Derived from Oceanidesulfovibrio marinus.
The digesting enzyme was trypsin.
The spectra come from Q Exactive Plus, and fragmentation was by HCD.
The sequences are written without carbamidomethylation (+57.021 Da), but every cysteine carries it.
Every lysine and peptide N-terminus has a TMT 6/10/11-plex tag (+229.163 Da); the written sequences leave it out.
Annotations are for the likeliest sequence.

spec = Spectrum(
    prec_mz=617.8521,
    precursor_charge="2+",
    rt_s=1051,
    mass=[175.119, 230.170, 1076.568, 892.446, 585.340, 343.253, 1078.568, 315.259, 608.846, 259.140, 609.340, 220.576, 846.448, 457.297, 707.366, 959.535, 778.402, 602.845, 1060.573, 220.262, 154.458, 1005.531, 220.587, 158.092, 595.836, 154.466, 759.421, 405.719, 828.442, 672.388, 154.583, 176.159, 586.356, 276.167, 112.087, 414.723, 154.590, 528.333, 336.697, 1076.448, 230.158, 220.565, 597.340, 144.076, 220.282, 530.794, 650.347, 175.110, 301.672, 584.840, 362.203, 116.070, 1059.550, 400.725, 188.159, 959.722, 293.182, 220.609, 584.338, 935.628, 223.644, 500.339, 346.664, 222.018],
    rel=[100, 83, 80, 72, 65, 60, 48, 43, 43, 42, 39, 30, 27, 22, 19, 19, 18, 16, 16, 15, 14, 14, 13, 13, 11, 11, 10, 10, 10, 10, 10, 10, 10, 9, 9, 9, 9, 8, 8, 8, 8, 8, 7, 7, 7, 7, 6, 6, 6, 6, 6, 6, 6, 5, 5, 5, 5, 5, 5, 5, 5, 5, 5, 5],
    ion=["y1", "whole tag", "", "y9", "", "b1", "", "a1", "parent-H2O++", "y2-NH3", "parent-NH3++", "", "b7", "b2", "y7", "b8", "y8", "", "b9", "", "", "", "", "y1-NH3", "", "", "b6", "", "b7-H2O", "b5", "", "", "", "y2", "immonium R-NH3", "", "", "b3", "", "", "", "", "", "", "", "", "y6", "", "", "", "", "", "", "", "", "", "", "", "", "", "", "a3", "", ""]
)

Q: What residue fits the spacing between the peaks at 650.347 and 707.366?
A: gap=57.019; residue=glycine (G); residue mass=57.021

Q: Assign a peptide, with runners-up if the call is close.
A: INAGSSSITR (99%)

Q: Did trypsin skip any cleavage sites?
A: No, none.

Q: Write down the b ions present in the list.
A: b1, b2, b3, b5, b6, b7, b8 and b9.

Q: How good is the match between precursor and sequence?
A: The error is +1.3 ppm, given a calculated m/z of 617.8513.